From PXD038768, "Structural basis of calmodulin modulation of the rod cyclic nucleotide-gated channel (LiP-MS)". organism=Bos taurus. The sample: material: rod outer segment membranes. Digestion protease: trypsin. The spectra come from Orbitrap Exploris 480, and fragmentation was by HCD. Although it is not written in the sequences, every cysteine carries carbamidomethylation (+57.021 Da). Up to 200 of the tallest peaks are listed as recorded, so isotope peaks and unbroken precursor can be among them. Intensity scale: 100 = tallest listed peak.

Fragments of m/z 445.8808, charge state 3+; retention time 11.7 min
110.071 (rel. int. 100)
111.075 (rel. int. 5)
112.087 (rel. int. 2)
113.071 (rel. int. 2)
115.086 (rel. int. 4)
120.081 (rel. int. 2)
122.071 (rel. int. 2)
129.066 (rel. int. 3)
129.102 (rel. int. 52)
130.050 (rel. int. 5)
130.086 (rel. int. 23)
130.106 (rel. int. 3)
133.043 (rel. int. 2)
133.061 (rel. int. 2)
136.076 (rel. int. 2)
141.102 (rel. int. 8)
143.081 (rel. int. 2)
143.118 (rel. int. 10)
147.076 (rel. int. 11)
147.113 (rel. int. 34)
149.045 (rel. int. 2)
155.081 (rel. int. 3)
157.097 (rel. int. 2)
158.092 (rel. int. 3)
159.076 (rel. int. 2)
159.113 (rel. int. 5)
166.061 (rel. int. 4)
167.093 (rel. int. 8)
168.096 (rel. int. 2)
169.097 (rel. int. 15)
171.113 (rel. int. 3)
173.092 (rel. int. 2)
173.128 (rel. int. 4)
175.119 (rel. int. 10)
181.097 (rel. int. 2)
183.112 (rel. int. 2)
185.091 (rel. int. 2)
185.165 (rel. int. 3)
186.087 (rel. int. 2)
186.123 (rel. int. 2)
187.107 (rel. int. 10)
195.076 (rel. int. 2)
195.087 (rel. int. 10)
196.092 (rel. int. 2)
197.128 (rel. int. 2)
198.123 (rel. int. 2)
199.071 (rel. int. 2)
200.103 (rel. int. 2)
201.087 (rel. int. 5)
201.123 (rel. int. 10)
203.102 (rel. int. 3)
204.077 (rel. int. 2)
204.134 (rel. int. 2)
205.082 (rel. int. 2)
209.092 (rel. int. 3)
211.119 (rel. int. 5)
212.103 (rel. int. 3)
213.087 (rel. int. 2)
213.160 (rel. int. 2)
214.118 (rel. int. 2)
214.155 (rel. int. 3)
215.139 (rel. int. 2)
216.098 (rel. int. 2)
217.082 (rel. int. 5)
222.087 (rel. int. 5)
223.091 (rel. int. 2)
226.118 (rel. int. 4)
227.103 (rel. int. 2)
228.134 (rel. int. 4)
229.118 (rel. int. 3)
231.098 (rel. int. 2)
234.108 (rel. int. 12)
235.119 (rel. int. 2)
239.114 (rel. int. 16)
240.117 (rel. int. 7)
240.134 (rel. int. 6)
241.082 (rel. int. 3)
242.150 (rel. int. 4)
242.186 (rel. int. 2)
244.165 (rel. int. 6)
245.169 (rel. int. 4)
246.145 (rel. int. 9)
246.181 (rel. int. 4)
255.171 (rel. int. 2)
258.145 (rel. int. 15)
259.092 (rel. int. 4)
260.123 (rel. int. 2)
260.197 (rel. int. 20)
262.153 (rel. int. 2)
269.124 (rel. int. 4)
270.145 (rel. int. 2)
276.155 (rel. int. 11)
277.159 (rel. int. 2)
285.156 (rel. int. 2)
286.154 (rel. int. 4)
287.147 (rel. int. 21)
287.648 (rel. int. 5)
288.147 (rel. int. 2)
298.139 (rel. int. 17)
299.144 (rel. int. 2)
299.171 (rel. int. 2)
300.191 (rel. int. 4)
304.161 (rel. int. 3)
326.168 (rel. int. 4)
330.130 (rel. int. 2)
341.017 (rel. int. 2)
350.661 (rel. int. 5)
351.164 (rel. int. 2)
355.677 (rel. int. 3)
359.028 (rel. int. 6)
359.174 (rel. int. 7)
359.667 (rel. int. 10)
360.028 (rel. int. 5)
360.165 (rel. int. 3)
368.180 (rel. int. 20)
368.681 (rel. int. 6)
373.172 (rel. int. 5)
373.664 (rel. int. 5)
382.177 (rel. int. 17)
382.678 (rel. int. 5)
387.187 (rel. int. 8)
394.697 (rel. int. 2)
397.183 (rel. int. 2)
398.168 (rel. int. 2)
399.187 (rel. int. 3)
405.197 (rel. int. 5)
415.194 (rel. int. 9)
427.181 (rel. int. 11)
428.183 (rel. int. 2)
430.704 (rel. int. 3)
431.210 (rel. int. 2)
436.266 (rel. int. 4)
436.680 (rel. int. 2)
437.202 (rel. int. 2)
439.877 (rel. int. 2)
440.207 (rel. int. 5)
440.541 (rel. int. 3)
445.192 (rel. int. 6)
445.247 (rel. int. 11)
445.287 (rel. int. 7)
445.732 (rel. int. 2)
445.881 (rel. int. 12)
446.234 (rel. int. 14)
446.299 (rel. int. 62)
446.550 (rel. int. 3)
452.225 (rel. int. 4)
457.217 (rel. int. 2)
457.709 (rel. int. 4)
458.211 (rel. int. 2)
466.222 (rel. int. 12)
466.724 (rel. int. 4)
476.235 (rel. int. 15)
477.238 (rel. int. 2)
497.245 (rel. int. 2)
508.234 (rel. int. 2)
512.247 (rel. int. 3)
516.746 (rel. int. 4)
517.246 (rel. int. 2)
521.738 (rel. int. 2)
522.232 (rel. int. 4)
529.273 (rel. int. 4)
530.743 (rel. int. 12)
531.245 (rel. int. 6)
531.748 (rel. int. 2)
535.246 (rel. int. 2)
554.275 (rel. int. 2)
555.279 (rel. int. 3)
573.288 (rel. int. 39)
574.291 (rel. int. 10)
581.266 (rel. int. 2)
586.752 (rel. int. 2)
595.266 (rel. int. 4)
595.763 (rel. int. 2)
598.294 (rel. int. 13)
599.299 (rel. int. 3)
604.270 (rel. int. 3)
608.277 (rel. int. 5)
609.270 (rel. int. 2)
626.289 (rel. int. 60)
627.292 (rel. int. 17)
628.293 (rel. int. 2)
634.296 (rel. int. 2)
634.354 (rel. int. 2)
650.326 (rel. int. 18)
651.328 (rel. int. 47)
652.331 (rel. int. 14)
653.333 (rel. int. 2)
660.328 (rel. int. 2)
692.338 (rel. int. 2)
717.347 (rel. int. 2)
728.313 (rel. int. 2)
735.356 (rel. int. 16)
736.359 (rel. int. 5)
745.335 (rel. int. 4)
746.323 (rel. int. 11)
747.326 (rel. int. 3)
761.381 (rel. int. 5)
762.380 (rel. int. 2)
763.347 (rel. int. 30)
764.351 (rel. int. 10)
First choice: EREPNHPAEEK
Chance of being right: 99%
Modifications: none
Elemental formula: C55H86N18O21
Calculated monoisotopic mass: 1334.6215 Da
Protein's organism: Bos taurus
Neutral mass: 1334.621 Da
Specificity: one end was not made by the enzyme
Peak labels:
* 110.071 = imm H
* 111.075 = imm H+i
* 112.087 = imm R-17
* 129.102 = y1-18
* 130.086 = y1-17
* 130.106 = y1-18+i
* 141.102 = PA-28 internal
* 147.113 = y1
* 169.097 = PA internal
* 173.092 = AE-28 internal
* 201.087 = AE internal
* 203.102 = y3^2
* 209.092 = EP-18 internal
* 212.103 = PN internal
* 227.103 = EP internal
* 231.098 = EE-28 internal
* 235.119 = HP internal
* 241.082 = EE-18 internal
* 258.145 = y2-18
* 259.092 = EE internal
* 269.124 = b2-17
* 276.155 = y2
* 277.159 = y2+i
* 286.154 = b2
* 287.147 = y5^2
* 287.648 = y5^2+i
* 298.139 = PAE internal
* 299.144 = PAE internal+i
* 330.130 = AEE internal
* 355.677 = y6^2
* 373.172 = b6-18^2
* 373.664 = b6-17^2
* 382.177 = b6^2
* 382.678 = b6^2+i
* 387.187 = y3-18
* 397.183 = b3-18
* 398.168 = b3-17
* 405.197 = y3
* 415.194 = b3
* 427.181 = PAEE internal
* 428.183 = PAEE internal+i
* 430.704 = b7^2
* 439.877 = precursor-18^3
* 440.207 = precursor-17^3
* 440.541 = precursor-17^3+i
* 445.881 = precursor^3
* 457.217 = b8-18^2
* 457.709 = b8-17^2
* 458.211 = b8-17^2+i
* 466.222 = b8^2
* 466.724 = b8^2+i
* 476.235 = y4
* 477.238 = y4+i
* 497.245 = REPN internal
* 512.247 = b4
* 516.746 = y9-18^2
* 517.246 = y9-18^2+i
* 521.738 = b9-18^2
* 522.232 = b9-17^2
* 530.743 = b9^2
* 531.245 = b9^2+i
* 531.748 = b9^2+2i
* 555.279 = y5-18
* 573.288 = y5
* 574.291 = y5+i
* 586.752 = b10-17^2
* 595.266 = b10^2
* 595.763 = b10^2+i
* 598.294 = a5
* 599.299 = a5+i
* 608.277 = b5-18
* 626.289 = b5
* 627.292 = b5+i
* 628.293 = b5+2i
* 692.338 = y6-18
* 735.356 = a6
* 736.359 = a6+i
* 745.335 = b6-18
* 746.323 = b6-17
* 747.326 = b6-17+i
* 763.347 = b6
* 764.351 = b6+i